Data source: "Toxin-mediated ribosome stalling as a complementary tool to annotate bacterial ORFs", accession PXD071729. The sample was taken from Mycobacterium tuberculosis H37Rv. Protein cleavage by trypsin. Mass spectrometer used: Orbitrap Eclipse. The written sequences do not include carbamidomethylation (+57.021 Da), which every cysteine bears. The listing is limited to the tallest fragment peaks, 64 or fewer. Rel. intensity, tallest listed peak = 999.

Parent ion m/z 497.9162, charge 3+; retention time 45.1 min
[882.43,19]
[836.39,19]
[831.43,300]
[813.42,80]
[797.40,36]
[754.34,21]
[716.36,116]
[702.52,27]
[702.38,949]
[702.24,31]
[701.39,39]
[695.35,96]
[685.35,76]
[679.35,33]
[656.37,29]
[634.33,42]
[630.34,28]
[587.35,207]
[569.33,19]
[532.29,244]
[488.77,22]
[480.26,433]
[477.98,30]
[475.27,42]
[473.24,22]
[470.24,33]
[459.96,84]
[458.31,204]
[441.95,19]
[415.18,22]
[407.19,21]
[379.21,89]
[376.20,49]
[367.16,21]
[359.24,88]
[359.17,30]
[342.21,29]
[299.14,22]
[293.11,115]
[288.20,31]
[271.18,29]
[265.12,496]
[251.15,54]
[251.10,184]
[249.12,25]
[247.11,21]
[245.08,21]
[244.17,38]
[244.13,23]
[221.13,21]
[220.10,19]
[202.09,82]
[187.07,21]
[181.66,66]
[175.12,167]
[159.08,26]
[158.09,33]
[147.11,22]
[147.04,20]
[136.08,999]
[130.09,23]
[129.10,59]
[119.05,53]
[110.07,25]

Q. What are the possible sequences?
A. LHQPSAYYGVNSR [99%]

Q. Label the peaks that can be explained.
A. Imm-H (110.07), Imm-Y (136.08), y1-NH3 (158.09), y1 (175.12), b2 (251.15), y3-NH3 (359.17), y3 (376.20), b3 (379.21), y4 (475.27), y5 (532.29), b6 (634.33), y6 (695.35), b7 (797.40)